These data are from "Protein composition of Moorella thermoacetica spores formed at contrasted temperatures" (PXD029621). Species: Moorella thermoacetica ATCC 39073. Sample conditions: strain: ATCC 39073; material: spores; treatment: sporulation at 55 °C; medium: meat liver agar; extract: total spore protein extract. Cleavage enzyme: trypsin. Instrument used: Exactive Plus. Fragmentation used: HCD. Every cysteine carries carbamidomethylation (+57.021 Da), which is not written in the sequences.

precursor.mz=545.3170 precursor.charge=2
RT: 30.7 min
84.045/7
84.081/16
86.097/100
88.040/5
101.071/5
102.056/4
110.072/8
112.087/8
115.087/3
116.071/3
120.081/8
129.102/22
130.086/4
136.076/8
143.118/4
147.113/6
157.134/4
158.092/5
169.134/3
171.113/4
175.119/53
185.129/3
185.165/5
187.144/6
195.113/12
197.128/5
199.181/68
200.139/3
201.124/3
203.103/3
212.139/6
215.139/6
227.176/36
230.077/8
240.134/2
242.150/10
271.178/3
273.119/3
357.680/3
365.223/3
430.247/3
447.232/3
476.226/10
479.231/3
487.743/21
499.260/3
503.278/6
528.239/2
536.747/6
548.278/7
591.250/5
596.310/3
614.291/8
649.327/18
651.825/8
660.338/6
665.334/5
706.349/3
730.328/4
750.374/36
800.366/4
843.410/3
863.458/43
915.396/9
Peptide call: LIITTTNGTR, secure
PTMs: none | Calculated mass: 1088.6190 Da | Precursor error: +0.4 ppm | Matched intensity: 58% | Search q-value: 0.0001 | Residues the ladder does not order: N7-T9
What each peak is:
- y1, 175.12
- y4, 447.23
- y5, 548.28
- y6, 649.33
- y7, 750.37
- y8, 863.46
- b2, 227.18
- y1-NH3, 158.09
- a2, 199.18
- internal IT-CO, 187.14
- internal IT-H2O, 197.13
- internal TT, 203.10
- internal IT, 215.14
- internal TNG, 273.12
- L/I immonium, 86.10
- R-NH3 immonium, 112.09